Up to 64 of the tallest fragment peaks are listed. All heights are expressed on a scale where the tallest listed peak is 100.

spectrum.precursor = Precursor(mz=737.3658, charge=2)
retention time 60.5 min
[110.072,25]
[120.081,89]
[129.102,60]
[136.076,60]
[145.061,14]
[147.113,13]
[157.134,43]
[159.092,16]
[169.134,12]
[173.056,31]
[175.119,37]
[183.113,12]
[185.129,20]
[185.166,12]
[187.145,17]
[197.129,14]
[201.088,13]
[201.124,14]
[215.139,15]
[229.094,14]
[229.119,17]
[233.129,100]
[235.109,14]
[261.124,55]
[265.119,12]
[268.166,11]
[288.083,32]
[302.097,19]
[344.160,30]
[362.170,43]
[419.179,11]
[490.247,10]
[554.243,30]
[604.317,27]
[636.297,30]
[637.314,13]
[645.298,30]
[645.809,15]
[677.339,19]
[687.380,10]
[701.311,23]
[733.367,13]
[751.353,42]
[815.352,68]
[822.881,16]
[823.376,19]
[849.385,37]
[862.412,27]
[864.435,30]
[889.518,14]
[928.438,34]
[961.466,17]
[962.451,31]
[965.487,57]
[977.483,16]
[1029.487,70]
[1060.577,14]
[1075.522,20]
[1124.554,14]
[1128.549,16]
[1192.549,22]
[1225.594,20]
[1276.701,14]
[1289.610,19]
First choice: ALPYTINFTM[+15.9949]MR
Match probability: 0.50
Other candidates: ALPYTINFTMM[+15.9949]R (prob. 0.45)
Same sequence; the site is what is uncertain.
Observed mass: 1472.717 Da
Peak identities (first sequence): immonium F = 120.08 | y8 = 1029.49 | y6 = 815.35 | immonium Y = 136.08 | y8-CH4SO = 965.49 | int(PYT) = 362.17 | a2 = 157.13 | y6-CH4SO = 751.35 | y1 = 175.12 | y7 = 928.44 | y7-CH4SO = 864.44 | y10-H2O²⁺ = 636.30 | int(PYT-H2O) = 344.16 | y4 = 554.24 | y10²⁺ = 645.30 | y5 = 701.31 | y9 = 1192.55 | b2 = 185.13 | y10 = 1289.61 | y9-CH4SO = 1128.55 | y5-CH4SO = 637.31 | y4-CH4SO = 490.25

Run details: Source species: Maribacter sp. MAR_2009_72. Sample details: strain: MAR_2009_72 (DSM 29384); material: cells; medium: HaHa_100V with 0.3 g/L casamino acids; treatment: galactose; dose: 2 g/L; time: harvest at OD600 0.25. Protease: trypsin. The measurements used Q Exactive HF as the mass spectrometer and HCD for fragmentation.